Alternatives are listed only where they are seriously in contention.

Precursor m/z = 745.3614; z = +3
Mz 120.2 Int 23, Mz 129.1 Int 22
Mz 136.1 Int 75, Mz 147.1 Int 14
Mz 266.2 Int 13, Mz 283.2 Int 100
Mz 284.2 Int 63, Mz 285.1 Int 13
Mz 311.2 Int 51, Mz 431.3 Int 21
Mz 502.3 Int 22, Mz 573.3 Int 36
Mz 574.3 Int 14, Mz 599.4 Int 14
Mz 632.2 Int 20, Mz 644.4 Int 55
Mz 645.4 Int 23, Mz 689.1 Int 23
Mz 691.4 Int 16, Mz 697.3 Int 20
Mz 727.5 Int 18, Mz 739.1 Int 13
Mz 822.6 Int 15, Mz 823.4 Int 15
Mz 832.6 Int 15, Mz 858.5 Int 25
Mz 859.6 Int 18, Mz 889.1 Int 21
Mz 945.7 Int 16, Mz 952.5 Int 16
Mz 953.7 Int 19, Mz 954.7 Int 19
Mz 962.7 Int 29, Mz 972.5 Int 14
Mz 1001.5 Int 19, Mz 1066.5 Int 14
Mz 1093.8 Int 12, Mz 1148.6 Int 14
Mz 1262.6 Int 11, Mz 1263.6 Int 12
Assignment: YFFNKEGDFNNLTAAAFHK
How sure: very high, 99%
PTMs: none
Molecular formula: C105H144N26O29
Precursor mass error: +1.4 ppm
Explained intensity: 78%
Bonds covered: 12 of 18
Protein: Periodic tryptophan protein 2 homolog (PWP2, Q15269)
Order not shown by the fragments: Y1-F2, N4-D8, L12-T13
Labelled peaks:
m/z 147.1: y1
m/z 284.2: y2
m/z 431.3: y3
m/z 502.3: y4
m/z 573.3: y5
m/z 644.4: y6
m/z 858.5: y8
m/z 972.5: y9
m/z 889.1: y16 2+
m/z 962.7: y17 2+
m/z 311.2: b2
m/z 1001.5: b8
m/z 1148.6: b9
m/z 1262.6: b10
m/z 632.2: b10 2+
m/z 689.1: b11 2+
m/z 129.1: y1-H2O
m/z 266.2: y2-H2O
m/z 727.5: y7-H2O
m/z 953.7: y17-H2O 2+
m/z 822.6: b14-H2O 2+
m/z 283.2: a2
m/z 120.2: Imm-F
m/z 136.1: Imm-Y
m/z 574.3: y5 13C
m/z 645.4: y6 13C

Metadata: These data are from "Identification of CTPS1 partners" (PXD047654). Taxonomy: Homo sapiens. Recorded for this sample: strain: HEK293T; material: cells; extract: GFP-Trap immunoprecipitate, on-bead tryptic digest. The digest was prepared with trypsin. Recorded with HCD fragmentation (instrument: Orbitrap Fusion). The fragment scans are low resolution (about ±0.5 m/z).